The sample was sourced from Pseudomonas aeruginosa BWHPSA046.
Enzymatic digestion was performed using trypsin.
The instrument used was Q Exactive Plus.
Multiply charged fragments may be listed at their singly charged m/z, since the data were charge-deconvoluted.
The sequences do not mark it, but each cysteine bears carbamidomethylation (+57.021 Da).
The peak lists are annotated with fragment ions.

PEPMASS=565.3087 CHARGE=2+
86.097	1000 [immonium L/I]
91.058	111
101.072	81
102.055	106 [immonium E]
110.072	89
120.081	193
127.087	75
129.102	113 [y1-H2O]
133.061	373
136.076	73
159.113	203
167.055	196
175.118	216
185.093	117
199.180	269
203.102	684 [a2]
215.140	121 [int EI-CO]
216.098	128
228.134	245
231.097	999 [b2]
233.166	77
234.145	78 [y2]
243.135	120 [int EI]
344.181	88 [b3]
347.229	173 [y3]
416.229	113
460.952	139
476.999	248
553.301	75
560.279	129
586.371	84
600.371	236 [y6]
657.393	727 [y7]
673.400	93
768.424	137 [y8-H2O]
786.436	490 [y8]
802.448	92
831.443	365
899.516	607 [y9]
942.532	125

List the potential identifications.
TEIEGPGVLSK - confident, 99%

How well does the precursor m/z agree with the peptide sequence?
The calculated m/z is 565.3086, so the error is +0.2 ppm.

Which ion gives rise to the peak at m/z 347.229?
m/z 347.229 is due to y3, that is, the last 3 residues (LSK), charge 1+.

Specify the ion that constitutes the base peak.
Ion immonium L/I is the peak at m/z 86.097: the immonium ion of leucine or isoleucine.